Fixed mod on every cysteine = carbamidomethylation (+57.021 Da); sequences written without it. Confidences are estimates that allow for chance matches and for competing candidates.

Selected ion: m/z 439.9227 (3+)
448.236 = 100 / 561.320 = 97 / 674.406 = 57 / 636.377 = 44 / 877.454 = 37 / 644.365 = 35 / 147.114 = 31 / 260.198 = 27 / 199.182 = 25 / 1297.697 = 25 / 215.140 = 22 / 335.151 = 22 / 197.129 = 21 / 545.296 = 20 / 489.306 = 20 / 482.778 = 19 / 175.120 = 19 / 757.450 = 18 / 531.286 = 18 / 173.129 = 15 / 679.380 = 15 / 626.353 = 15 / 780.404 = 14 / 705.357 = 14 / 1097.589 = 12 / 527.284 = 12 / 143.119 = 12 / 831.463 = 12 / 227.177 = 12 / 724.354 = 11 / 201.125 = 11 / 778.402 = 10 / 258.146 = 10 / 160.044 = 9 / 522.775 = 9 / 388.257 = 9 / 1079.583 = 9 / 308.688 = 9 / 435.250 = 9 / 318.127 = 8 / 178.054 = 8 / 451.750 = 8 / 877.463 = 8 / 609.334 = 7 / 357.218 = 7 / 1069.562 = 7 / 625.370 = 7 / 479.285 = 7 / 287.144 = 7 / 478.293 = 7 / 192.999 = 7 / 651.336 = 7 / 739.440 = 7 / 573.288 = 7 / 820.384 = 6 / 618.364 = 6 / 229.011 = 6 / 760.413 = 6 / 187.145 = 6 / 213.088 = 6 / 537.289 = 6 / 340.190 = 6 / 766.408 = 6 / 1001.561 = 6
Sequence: VKTDTVLILCR, probability 0.99
Calculated monoisotopic mass: 1316.7486 Da | Intensity explained: 39% | Source protein: Calcyclin-binding protein (CACYBP, Q9HB71) | Protein positions: 145-155 | Protein's organism: Homo sapiens | Neutral mass: 1316.746 Da
Labelled peaks:
175.120 → y1
318.127 → y2-NH3
335.151 → y2
448.236 → y3
527.284 → b5-H2O
537.289 → y9-NH3^2
545.296 → b5
561.320 → y4
626.353 → b6-H2O
644.365 → b6
674.406 → y5
739.440 → b7-H2O
757.450 → b7

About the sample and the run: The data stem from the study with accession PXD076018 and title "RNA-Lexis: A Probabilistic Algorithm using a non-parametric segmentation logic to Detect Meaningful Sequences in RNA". The sample material stems from Homo sapiens. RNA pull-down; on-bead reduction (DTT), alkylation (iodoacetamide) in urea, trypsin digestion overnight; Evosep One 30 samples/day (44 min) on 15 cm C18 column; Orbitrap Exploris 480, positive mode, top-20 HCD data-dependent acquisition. The proteins underwent trypsin digestion. These spectra were measured on Orbitrap Exploris 480. Fragment m/z values are singly charged equivalents where a charge could be assigned, and as recorded otherwise.